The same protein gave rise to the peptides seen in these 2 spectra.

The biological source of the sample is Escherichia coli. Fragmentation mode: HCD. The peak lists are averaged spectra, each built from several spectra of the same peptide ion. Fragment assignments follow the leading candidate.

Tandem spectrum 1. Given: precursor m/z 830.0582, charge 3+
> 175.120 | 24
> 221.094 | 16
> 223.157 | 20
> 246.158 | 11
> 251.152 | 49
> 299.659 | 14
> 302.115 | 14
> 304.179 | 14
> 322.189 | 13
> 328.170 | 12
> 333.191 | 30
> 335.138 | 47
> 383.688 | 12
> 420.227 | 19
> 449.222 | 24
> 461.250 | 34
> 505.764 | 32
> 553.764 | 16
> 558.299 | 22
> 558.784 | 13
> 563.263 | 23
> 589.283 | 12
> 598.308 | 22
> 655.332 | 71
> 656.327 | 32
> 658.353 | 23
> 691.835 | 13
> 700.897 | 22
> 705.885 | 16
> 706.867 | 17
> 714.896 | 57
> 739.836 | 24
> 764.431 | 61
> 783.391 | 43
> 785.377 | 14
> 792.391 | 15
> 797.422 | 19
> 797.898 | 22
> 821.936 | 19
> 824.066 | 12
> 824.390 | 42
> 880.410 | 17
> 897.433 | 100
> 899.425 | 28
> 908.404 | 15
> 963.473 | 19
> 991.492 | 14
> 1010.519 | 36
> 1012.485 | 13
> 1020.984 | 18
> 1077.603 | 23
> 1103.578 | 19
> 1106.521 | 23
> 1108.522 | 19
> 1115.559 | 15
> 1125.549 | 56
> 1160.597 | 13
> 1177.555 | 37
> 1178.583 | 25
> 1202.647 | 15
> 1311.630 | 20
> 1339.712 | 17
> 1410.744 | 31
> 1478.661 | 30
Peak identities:
175.120  y1
246.158  y2
333.191  y3
461.250  y4
598.308  y5
299.659  y5++
655.332  y6
328.170  y6++
783.391  y7
897.433  y8
449.222  y8++
1010.519  y9
505.764  y9++
1125.549  y10
1311.630  y11
691.835  y12++
899.425  y16++
963.473  y17++
1020.984  y18++
221.094  b2
335.138  b3
792.391  b7
991.492  b9
1106.521  b10
553.764  b10++
1177.555  b11
589.283  b11++
1478.661  b13
739.836  b13++
383.688  y7-NH3++
880.410  y8-NH3
1108.522  y10-NH3
824.066  parent-H2O+++
824.390  parent-NH3+++
302.115  internal WD
656.327  y6 M+1
Leading candidate: YGNLDKTQADAWDINQGHQSAR
Est. probability: 99%

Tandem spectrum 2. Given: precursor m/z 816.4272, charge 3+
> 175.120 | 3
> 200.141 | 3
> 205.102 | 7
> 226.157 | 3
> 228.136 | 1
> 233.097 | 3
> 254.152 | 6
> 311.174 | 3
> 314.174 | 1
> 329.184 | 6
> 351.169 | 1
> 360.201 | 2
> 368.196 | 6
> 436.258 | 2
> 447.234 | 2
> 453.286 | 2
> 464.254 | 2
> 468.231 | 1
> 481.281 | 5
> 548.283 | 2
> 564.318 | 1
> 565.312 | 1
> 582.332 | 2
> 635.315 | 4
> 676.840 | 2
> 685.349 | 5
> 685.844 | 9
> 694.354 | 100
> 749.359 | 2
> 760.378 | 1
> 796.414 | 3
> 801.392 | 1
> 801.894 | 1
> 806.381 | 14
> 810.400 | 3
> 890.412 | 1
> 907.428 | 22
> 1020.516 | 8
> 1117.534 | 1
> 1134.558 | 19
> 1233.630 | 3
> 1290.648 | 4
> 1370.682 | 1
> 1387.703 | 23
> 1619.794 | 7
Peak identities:
175.120  y1
360.201  y3
447.234  y4
548.283  y5
635.315  y6
749.359  y7
806.381  y8
907.428  y9
1020.516  y10
1134.558  y11
1233.630  y12
1290.648  y13
1387.703  y14
694.354  y14++
1117.534  y11-NH3
1370.682  y14-NH3
685.349  y14-H2O++
685.844  y14-NH3++
200.141  internal NL-CO
228.136  internal NL
254.152  internal PGV
311.174  internal NLT-H2O
329.184  internal NLT
368.196  internal PGVN
481.281  internal PGVNL
582.332  internal PGVNLT
Leading candidate: DVSKIIRTM[+15.9949]PGVNLTGNSTSGQR
Est. probability: 99%

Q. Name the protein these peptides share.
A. Ferrienterobactin receptor (fepA, P05825).

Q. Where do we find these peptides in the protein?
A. DVSKIIRTMPGVNLTGNSTSGQR (66-88), YGNLDKTQADAWDINQGHQSAR (214-235).

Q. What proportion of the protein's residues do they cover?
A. The protein has 746 residues and they cover 45 of them (6%).